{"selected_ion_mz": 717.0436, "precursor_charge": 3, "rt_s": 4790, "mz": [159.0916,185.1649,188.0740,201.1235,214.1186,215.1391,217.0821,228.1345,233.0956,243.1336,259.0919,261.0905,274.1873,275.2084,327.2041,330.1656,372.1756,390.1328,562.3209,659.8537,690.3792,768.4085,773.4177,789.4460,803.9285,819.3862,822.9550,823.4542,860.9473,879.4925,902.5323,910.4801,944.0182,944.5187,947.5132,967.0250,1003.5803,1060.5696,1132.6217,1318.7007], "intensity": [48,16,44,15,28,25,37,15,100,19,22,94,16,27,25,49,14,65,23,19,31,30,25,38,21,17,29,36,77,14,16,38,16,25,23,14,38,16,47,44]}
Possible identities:
1) TDLVNAFQSLLKDTEAEVR, probability 90%
Modifications: none
Explained intensity: 26%
Bond coverage: 8 of 18
Observed mass: 2148.109 Da
Peaks accounted for:
mz,ion
860.9473,y15(2+)
330.1656,b3
910.4801,y16(2+)
217.0821,b2
768.4085,y13(2+)
327.2041,internal LVN
803.9285,y14(2+)
819.3862,y7
1060.5696,y9
274.1873,y2
967.0250,y17(2+)

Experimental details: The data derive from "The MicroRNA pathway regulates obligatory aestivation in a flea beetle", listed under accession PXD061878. Organism: Psylliodes chrysocephalus. Recorded for this sample: material: whole body, adult females (pool of 4). Protein cleavage by trypsin. Instrument = Q Exactive; fragmentation = HCD.